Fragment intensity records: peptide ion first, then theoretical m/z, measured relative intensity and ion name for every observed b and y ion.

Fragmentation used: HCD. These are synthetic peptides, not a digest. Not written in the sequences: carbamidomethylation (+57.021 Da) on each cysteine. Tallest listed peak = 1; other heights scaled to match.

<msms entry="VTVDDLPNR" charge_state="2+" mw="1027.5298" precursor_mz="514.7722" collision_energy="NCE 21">
<ms2>
  <ion mz="175.119" intensity="0.02" label="y1"/>
  <ion mz="201.123" intensity="0.58" label="b2"/>
  <ion mz="289.162" intensity="0.02" label="y2"/>
  <ion mz="300.192" intensity="0.01" label="b3"/>
  <ion mz="386.215" intensity="0.38" label="y3"/>
  <ion mz="414.714" intensity="0.24" label="y7(2+)"/>
  <ion mz="415.219" intensity="0.16" label="b4"/>
  <ion mz="465.238" intensity="0.16" label="y8(2+)"/>
  <ion mz="499.299" intensity="0.14" label="y4"/>
  <ion mz="530.246" intensity="0.06" label="b5"/>
  <ion mz="614.326" intensity="0.21" label="y5"/>
  <ion mz="643.330" intensity="0.06" label="b6"/>
  <ion mz="729.353" intensity="0.59" label="y6"/>
  <ion mz="828.421" intensity="1.00" label="y7"/>
  <ion mz="929.469" intensity="0.20" label="y8"/>
</ms2>
</msms>

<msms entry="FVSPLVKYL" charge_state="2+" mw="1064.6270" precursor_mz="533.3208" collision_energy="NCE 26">
<ms2>
  <ion mz="132.102" intensity="0.04" label="y1"/>
  <ion mz="247.144" intensity="0.58" label="b2"/>
  <ion mz="295.165" intensity="0.05" label="y2"/>
  <ion mz="318.210" intensity="0.01" label="y5(2+)"/>
  <ion mz="334.176" intensity="0.26" label="b3"/>
  <ion mz="366.736" intensity="0.21" label="y6(2+)"/>
  <ion mz="410.252" intensity="0.54" label="y7(2+)"/>
  <ion mz="423.260" intensity="0.16" label="y3"/>
  <ion mz="459.787" intensity="0.01" label="y8(2+)"/>
  <ion mz="467.773" intensity="0.02" label="b8(2+)"/>
  <ion mz="522.329" intensity="0.08" label="y4"/>
  <ion mz="544.313" intensity="0.02" label="b5"/>
  <ion mz="635.413" intensity="0.08" label="y5"/>
  <ion mz="643.381" intensity="0.04" label="b6"/>
  <ion mz="732.465" intensity="0.51" label="y6"/>
  <ion mz="771.476" intensity="0.01" label="b7"/>
  <ion mz="819.497" intensity="1.00" label="y7"/>
  <ion mz="918.566" intensity="0.04" label="y8"/>
  <ion mz="934.540" intensity="0.04" label="b8"/>
</ms2>
</msms>

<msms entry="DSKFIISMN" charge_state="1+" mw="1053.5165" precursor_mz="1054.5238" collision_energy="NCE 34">
<ms2>
  <ion mz="133.061" intensity="0.05" label="y1"/>
  <ion mz="203.066" intensity="0.02" label="b2"/>
  <ion mz="264.101" intensity="0.06" label="y2"/>
  <ion mz="331.161" intensity="0.33" label="b3"/>
  <ion mz="351.133" intensity="0.06" label="y3"/>
  <ion mz="464.217" intensity="0.03" label="y4"/>
  <ion mz="478.230" intensity="1.00" label="b4"/>
  <ion mz="577.301" intensity="0.01" label="y5"/>
  <ion mz="591.314" intensity="0.64" label="b5"/>
  <ion mz="704.398" intensity="0.17" label="b6"/>
  <ion mz="724.370" intensity="0.01" label="y6"/>
  <ion mz="791.430" intensity="0.06" label="b7"/>
  <ion mz="852.465" intensity="0.01" label="y7"/>
  <ion mz="922.470" intensity="0.03" label="b8"/>
  <ion mz="939.497" intensity="0.01" label="y8"/>
</ms2>
</msms>

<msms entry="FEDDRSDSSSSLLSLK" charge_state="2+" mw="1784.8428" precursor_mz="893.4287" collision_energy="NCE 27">
<ms2>
  <ion mz="147.113" intensity="0.73" label="y1"/>
  <ion mz="260.197" intensity="0.36" label="y2"/>
  <ion mz="347.229" intensity="0.49" label="y3"/>
  <ion mz="460.313" intensity="0.29" label="y4"/>
  <ion mz="640.346" intensity="0.44" label="y12(2+)"/>
  <ion mz="697.860" intensity="1.00" label="y13(2+)"/>
  <ion mz="755.373" intensity="0.56" label="y14(2+)"/>
  <ion mz="820.376" intensity="0.34" label="b15(2+)"/>
  <ion mz="865.332" intensity="0.37" label="b7"/>
  <ion mz="921.525" intensity="0.36" label="y9"/>
  <ion mz="1213.460" intensity="0.44" label="b11"/>
  <ion mz="1326.544" intensity="0.27" label="b12"/>
  <ion mz="1439.629" intensity="0.69" label="b13"/>
  <ion mz="1526.661" intensity="0.25" label="b14"/>
  <ion mz="1639.745" intensity="0.44" label="b15"/>
</ms2>
</msms>

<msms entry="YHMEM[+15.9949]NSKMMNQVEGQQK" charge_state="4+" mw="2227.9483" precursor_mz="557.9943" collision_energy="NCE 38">
<ms2>
  <ion mz="147.113" intensity="0.18" label="y1"/>
  <ion mz="275.171" intensity="0.19" label="y2"/>
  <ion mz="301.130" intensity="0.76" label="b2"/>
  <ion mz="354.628" intensity="0.02" label="b5(2+)"/>
  <ion mz="432.170" intensity="0.15" label="b3"/>
  <ion mz="460.251" intensity="0.50" label="y4"/>
  <ion mz="519.213" intensity="0.03" label="b8(2+)"/>
  <ion mz="561.213" intensity="0.12" label="b4"/>
  <ion mz="584.733" intensity="0.10" label="b9(2+)"/>
  <ion mz="589.294" intensity="1.00" label="y5"/>
  <ion mz="650.253" intensity="0.07" label="b10(2+)"/>
  <ion mz="688.362" intensity="0.18" label="y6"/>
  <ion mz="707.275" intensity="0.05" label="b11(2+)"/>
  <ion mz="708.248" intensity="0.10" label="b5"/>
  <ion mz="771.304" intensity="0.02" label="b12(2+)"/>
  <ion mz="822.291" intensity="0.10" label="b6"/>
  <ion mz="909.323" intensity="0.14" label="b7"/>
  <ion mz="1037.418" intensity="0.03" label="b8"/>
</ms2>
</msms>

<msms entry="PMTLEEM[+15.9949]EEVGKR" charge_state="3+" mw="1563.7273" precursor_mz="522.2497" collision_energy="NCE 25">
<ms2>
  <ion mz="175.119" intensity="0.05" label="y1"/>
  <ion mz="229.101" intensity="0.21" label="b2"/>
  <ion mz="230.156" intensity="0.02" label="y4(2+)"/>
  <ion mz="294.677" intensity="0.02" label="y5(2+)"/>
  <ion mz="303.214" intensity="0.01" label="y2"/>
  <ion mz="330.148" intensity="0.07" label="b3"/>
  <ion mz="359.198" intensity="0.01" label="y6(2+)"/>
  <ion mz="360.235" intensity="0.10" label="y3"/>
  <ion mz="432.716" intensity="0.06" label="y7(2+)"/>
  <ion mz="443.232" intensity="0.02" label="b4"/>
  <ion mz="459.304" intensity="0.12" label="y4"/>
  <ion mz="497.237" intensity="0.06" label="y8(2+)"/>
  <ion mz="561.758" intensity="0.11" label="y9(2+)"/>
  <ion mz="572.275" intensity="0.04" label="b5"/>
  <ion mz="588.346" intensity="0.06" label="y5"/>
  <ion mz="618.300" intensity="0.17" label="y10(2+)"/>
  <ion mz="668.824" intensity="1.00" label="y11(2+)"/>
  <ion mz="701.317" intensity="0.05" label="b6"/>
  <ion mz="717.389" intensity="0.07" label="y6"/>
  <ion mz="734.345" intensity="0.38" label="y12(2+)"/>
  <ion mz="848.353" intensity="0.02" label="b7"/>
  <ion mz="864.424" intensity="0.02" label="y7"/>
  <ion mz="977.395" intensity="0.02" label="b8"/>
  <ion mz="993.467" intensity="0.02" label="y8"/>
  <ion mz="1106.438" intensity="0.02" label="b9"/>
  <ion mz="1122.510" intensity="0.03" label="y9"/>
  <ion mz="1235.594" intensity="0.01" label="y10"/>
  <ion mz="1262.528" intensity="0.01" label="b11"/>
</ms2>
</msms>

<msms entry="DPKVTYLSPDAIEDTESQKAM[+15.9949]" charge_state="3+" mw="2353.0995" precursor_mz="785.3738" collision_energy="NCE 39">
<ms2>
  <ion mz="166.053" intensity="0.44" label="y1"/>
  <ion mz="213.087" intensity="1.00" label="b2"/>
  <ion mz="237.090" intensity="0.24" label="y2"/>
  <ion mz="341.182" intensity="0.19" label="b3"/>
  <ion mz="365.185" intensity="0.56" label="y3"/>
  <ion mz="440.250" intensity="0.18" label="b4"/>
  <ion mz="493.244" intensity="0.13" label="y4"/>
  <ion mz="541.298" intensity="0.13" label="b5"/>
  <ion mz="580.276" intensity="0.36" label="y5"/>
  <ion mz="704.361" intensity="0.18" label="b6"/>
  <ion mz="709.319" intensity="0.11" label="y6"/>
  <ion mz="810.366" intensity="0.09" label="y7"/>
  <ion mz="817.445" intensity="0.28" label="b7"/>
  <ion mz="904.477" intensity="0.26" label="b8"/>
  <ion mz="925.393" intensity="0.11" label="y8"/>
  <ion mz="1001.530" intensity="0.05" label="b9"/>
  <ion mz="1054.436" intensity="0.07" label="y9"/>
  <ion mz="1187.594" intensity="0.06" label="b11"/>
</ms2>
</msms>